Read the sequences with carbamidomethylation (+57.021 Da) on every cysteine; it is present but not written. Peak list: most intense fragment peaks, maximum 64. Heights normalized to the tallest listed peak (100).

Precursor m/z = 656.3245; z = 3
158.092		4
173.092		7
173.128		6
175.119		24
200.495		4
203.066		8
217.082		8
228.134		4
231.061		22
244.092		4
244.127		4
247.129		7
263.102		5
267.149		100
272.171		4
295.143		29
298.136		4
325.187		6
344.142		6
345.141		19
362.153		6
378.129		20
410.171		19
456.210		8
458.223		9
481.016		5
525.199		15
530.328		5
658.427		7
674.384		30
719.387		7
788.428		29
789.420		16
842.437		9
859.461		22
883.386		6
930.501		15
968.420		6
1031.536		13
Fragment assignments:
mz,ion
158.092,y1-NH3
175.119,y1
217.082,b2
244.127,TAA internal
345.141,b3
458.223,b4
530.328,y4
674.384,y6
788.428,y7
842.437,y8-NH3
859.461,y8
930.501,y9
1031.536,y10
Sequences that fit:
1. TDQIYDSITAANGSLIER (confidence 90%)
PTMs: none
Monoisotopic mass: 1965.9643 Da
Mass error: -6.4 ppm
Bond coverage: 10 of 17
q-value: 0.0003
Protein's organism: Pseudomonas aeruginosa
Measured neutral mass: 1965.952 Da

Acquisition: The sample was sourced from Pseudomonas aeruginosa PAO1. Recorded for this sample: material: cells; medium: M9 minimal medium; time: 16 h (mid-log phase). Enzyme used for proteolysis: trypsin. Acquired on Q Exactive.